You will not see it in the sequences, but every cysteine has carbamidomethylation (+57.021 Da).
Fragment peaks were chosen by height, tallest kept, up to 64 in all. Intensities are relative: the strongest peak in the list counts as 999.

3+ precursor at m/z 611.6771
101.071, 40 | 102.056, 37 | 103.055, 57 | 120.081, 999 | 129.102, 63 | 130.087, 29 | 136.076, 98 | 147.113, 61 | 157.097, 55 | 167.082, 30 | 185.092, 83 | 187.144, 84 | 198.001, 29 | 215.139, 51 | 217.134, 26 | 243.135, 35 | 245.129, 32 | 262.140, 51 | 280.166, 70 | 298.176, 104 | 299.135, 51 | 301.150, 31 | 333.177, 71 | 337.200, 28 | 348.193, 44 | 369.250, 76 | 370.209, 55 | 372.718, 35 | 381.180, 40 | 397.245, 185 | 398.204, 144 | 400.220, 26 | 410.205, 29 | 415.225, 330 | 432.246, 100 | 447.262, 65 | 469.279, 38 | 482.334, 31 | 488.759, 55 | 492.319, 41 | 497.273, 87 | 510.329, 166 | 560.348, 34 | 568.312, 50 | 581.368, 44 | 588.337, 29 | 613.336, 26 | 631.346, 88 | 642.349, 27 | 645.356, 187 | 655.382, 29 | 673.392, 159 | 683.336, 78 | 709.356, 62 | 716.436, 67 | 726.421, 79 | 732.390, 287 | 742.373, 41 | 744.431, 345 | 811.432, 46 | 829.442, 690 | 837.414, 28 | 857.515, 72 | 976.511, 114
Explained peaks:
147.113: y1
262.140: y2
333.177: y3
432.246: y4
588.337: y6
645.356: y7
732.390: y8
829.442: y9
415.225: y9++
976.511: y10
488.759: y10++
185.092: b2
298.176: b3
397.245: b4
510.329: b5
673.392: b6
744.431: b7
857.515: b8
129.102: y1-H2O
130.087: y1-NH3
811.432: y9-H2O
167.082: b2-H2O
280.166: b3-H2O
492.319: b5-H2O
655.382: b6-H2O
726.421: b7-H2O
157.097: a2
369.250: a4
482.334: a5
716.436: a7
217.134: int(FP-CO)
245.129: int(FP)
299.135: int(PSGG)
301.150: int(SGGV)
348.193: int(IYA)
398.204: int(PSGGV)
447.262: int(VIYA)
497.273: int(PSGGVV)
120.081: immonium F
136.076: immonium Y
Candidates, best first:
* PSLVIYAIFPSGGVVADK (confidence 0.99)
Mods: none
Molecular formula: C87H137N19O24
Calculated monoisotopic mass: 1832.0084 Da
Matched intensity: 83%
Bond coverage: 15 of 17
Protein: Alpha-2-macroglobulin-like protein 1 (A2ML1, A8K2U0)
Residues: 532-549
Taxon: Homo sapiens
Order not fixed by the main ion series: P1-S2, G13-V14

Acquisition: Organism(s): Homo sapiens. Recorded for this sample: material: saliva; clinical group: healthy; fraction: 3. The experiment used HCD for fragmentation.